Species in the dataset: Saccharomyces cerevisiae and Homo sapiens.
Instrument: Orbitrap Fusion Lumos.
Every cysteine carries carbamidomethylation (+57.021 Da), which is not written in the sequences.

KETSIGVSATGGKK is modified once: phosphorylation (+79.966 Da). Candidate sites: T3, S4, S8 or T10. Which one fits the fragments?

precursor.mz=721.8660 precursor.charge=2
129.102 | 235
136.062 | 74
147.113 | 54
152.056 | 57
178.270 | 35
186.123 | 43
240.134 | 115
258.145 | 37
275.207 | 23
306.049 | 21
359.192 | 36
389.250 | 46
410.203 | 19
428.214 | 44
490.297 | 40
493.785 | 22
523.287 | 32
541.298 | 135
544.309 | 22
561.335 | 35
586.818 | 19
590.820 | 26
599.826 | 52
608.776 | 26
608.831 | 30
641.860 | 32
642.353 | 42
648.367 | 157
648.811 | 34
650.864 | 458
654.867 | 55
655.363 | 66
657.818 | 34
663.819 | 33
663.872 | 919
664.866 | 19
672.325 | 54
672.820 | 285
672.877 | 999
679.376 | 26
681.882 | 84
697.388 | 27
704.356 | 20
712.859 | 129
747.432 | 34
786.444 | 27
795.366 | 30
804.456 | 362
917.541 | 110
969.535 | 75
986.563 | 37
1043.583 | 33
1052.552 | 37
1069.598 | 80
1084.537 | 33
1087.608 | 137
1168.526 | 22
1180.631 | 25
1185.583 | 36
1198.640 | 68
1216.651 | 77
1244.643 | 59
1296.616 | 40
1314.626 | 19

Modified at S4: KETS(+79.97)IGVSATGGKK. A modification at S4 accounts for b3 at 359.192 and y11 at 1084.537, whereas one at T3 does not. Putting the modification on S4 matches y7 at 648.367, y9 at 804.456 and y10 at 917.541; putting it on S8 does not. When tested against y7 at 648.367, y9 at 804.456 and y10 at 917.541, the placement at S4 holds and the placement at T10 does not.

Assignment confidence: 0.99
Peak assignments:
m/z 672.877: p-H3PO4^2+
m/z 804.456: y9
m/z 129.102: y1-H2O
m/z 648.367: y7
m/z 1087.608: y12-H3PO4
m/z 541.298: b5-H3PO4
m/z 712.859: p-H2O^2+
m/z 240.134: b2-H2O
m/z 917.541: y10
m/z 1216.651: y13-H3PO4
m/z 1198.640: b13-H3PO4
m/z 147.113: y1
m/z 599.826: b13-H3PO4^2+
m/z 389.250: y4
m/z 428.214: b4-H3PO4
m/z 186.123: GK internal
m/z 490.297: y5
m/z 1296.616: b13
m/z 258.145: b2
m/z 986.563: y11-H3PO4
m/z 1185.583: y12
m/z 359.192: b3
m/z 561.335: y6
m/z 747.432: y8
m/z 657.818: y13^2+
m/z 648.811: b13^2+
m/z 1084.537: y11
m/z 608.831: y13-H3PO4^2+
m/z 795.366: b7
m/z 697.388: b7-H3PO4
m/z 786.444: y9-H2O
m/z 275.207: y2
m/z 493.785: y11-H3PO4^2+
m/z 544.309: y6-NH3
m/z 1168.526: b12
m/z 1314.626: y13